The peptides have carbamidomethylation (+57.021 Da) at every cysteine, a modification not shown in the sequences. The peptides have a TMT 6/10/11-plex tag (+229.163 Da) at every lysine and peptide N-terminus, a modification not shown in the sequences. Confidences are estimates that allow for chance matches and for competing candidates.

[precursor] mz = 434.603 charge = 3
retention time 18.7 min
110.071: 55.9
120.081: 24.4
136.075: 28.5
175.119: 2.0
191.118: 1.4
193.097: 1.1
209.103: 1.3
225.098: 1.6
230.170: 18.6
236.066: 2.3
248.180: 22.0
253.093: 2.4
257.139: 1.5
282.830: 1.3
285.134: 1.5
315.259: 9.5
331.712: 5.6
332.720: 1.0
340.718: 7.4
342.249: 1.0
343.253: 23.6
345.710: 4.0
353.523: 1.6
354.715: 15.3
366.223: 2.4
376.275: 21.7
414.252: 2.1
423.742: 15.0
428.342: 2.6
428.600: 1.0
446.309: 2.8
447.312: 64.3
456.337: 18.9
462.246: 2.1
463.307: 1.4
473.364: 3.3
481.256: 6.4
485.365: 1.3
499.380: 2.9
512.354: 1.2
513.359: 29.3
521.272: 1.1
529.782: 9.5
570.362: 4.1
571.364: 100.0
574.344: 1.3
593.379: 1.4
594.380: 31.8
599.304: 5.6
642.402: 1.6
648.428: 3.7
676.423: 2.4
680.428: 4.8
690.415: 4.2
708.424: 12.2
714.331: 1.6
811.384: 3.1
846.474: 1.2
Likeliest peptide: IIN(deam)HFAK, probability 99%
Mods: deamidation on N3
Formula: C56[13C]8H102N12[15N]2O14
Monoisotopic mass: 1300.7909 Da
Species: Chaetomium thermophilum
Peak assignments: y1 376.28, y2 447.31, y3 594.38, y4²⁺ 366.22, b1 343.25, b2 456.34, b3 571.36, b4 708.42, b4²⁺ 354.72, b4-H2O 690.42, b4-H2O²⁺ 345.71, a1 315.26, a2 428.34, a4 680.43, precursor-H2O³⁺ 428.60, internal-N(deam)H-CO 225.10, internal-N(deam)H 253.09, internal-HF-CO 257.14, internal-HF 285.13, Imm-H 110.07, Imm-F 120.08, cleaved tag 230.17

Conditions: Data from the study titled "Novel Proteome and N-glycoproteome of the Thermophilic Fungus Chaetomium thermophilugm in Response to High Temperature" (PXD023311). The biological material was derived from Thermochaetoides thermophila. Experimental condition: strain: CGMCC 3.17990; material: mycelium; medium: CCM medium; time: 3 days growth; temperature: 30, 50 and 55 °C mixed in one TMT set; fraction: 13. Enzyme used for proteolysis: trypsin. Spectra were recorded on Q Exactive Plus using HCD fragmentation.